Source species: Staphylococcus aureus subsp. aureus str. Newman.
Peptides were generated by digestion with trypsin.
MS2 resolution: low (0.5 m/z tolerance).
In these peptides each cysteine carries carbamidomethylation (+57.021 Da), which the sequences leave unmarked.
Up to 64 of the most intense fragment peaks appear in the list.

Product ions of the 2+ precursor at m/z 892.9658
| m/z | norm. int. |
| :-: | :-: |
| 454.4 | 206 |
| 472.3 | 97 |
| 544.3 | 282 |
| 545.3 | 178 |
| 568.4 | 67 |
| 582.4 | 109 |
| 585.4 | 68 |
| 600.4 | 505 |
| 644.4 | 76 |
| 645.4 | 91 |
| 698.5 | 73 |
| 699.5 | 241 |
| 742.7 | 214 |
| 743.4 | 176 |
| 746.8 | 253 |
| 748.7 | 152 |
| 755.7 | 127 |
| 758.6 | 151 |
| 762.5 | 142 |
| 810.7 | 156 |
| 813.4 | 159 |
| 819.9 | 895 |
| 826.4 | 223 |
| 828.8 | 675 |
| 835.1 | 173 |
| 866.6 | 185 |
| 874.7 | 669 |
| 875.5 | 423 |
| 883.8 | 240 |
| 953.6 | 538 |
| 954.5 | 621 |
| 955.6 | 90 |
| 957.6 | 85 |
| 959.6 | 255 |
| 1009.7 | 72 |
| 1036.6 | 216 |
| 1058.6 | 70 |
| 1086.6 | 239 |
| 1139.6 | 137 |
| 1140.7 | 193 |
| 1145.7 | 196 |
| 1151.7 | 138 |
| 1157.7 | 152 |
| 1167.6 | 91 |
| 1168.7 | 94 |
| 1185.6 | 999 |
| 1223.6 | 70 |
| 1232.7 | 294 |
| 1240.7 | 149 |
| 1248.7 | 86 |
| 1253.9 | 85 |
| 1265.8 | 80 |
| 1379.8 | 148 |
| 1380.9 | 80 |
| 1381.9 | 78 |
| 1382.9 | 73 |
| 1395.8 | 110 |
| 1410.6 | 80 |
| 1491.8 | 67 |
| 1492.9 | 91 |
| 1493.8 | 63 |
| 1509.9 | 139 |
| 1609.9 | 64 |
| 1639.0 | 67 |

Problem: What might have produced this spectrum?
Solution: KFNYSSVMEVPKIDK
Confidence in the match: confident

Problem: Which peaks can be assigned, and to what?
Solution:
y5-H2O	582.4
y5	600.4
y12^2	698.5
y6	699.5
y13^2	755.7
b13^2	762.5
b14^2 or y14-H2O^2	819.9
b7	826.4
y14^2 or y7	828.8
parent-H2O^2	883.8
b8	957.6
y8	959.6
y9	1058.6
b9	1086.6
y10	1145.7
b10-H2O	1167.6
b10	1185.6
y11	1232.7
y12	1395.8
b12	1410.6
y13-H2O	1491.8
y13	1509.9

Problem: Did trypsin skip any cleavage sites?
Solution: 2, C-terminal to K1 and K12.

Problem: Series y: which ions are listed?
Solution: y5, y6, y8, y9, y10, y11, y12 and y13.

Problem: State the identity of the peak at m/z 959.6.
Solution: m/z: 959.6 | Ion: y8 | Description: the last 8 residues (MEVPKIDK), charge 1+

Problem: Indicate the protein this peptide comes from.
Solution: Large ribosomal subunit protein uL5 (rplE, A6QJ80), residues 19 to 33.